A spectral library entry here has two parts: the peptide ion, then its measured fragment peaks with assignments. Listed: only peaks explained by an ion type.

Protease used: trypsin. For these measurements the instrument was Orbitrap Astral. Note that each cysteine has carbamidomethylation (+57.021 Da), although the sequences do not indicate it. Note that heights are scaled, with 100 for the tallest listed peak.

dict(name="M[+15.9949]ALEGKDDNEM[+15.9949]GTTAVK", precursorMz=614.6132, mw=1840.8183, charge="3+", MZ=np.array([129.102, 130.086, 147.112, 155.081, 186.123, 191.084, 215.139, 219.079, 243.133, 246.181, 268.165, 314.153, 317.217, 330.189, 332.163, 362.188, 418.266, 461.206, 519.311, 576.334, 593.279, 608.938, 659.316, 659.369, 659.818, 662.806, 682.309, 691.315, 723.369, 746.831, 754.304, 755.836, 780.378, 803.372, 812.379, 847.898, 852.410, 966.459, 1196.507]), ab=np.array([28, 33, 62, 10, 13, 100, 8, 74, 13, 27, 18, 7, 7, 10, 59, 7, 12, 8, 7, 36, 58, 10, 12, 16, 18, 10, 9, 39, 30, 29, 8, 38, 24, 10, 50, 23, 9, 8, 8]), ion=["y(1)-H2O+", "y(1)-NH3+", "y(1)+", "b(2)-CH4SO+", "GK internal", "a(2)+", "LE-CO internal", "b(2)+", "LE internal", "y(2)+", "b(3)-CH4SO+", "b(3)-H2O+", "y(3)+", "y(7)-CH4SO++", "b(3)+", "y(7)++", "y(4)+", "b(4)+", "y(5)+", "y(6)+", "parent-CH4SO+++", "parent-NH3+++", "y(13)-CH4SO++", "y(7)-CH4SO+", "y(13)-CH4SO++ isotope", "y(12)++", "y(13)-H2O++", "y(13)++", "y(7)+", "y(14)-H2O++", "b(14)-H2O++", "y(14)++", "y(15)-CH4SO++", "y(15)-H2O++", "y(15)++", "y(16)++", "y(8)+", "y(9)+", "y(11)+"])
Confidence: almost certain, 99%

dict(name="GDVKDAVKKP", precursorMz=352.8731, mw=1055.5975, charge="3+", MZ=np.array([116.071, 145.060, 173.056, 244.165, 271.686, 272.123, 295.523, 333.865, 372.260, 393.247, 442.781, 515.246, 586.283]), ab=np.array([100, 42, 43, 41, 67, 30, 64, 52, 29, 53, 32, 28, 32]), ion=["y(1)+", "a(2)+", "b(2)+", "y(2)+", "y(5)++", "b(3)+", "y(8)+++", "y(9)+++", "y(3)+", "y(7)++", "y(8)++", "b(5)+", "b(6)+"])
Confidence: almost certain, 99%

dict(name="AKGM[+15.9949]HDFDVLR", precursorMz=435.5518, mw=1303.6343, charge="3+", MZ=np.array([110.071, 120.080, 175.118, 387.271, 414.217, 451.229, 502.297, 521.258, 553.257, 617.302, 649.367, 764.391]), ab=np.array([32, 32, 58, 45, 56, 100, 74, 63, 92, 39, 46, 60]), ion=["H immonium", "b(3)-H2O++", "y(1)+", "y(3)+", "parent-CH4SO+++", "y(7)++", "y(4)+", "y(9)-CH4SO++", "y(9)++", "y(10)++", "y(5)+", "y(6)+"])
Confidence: almost certain, 99%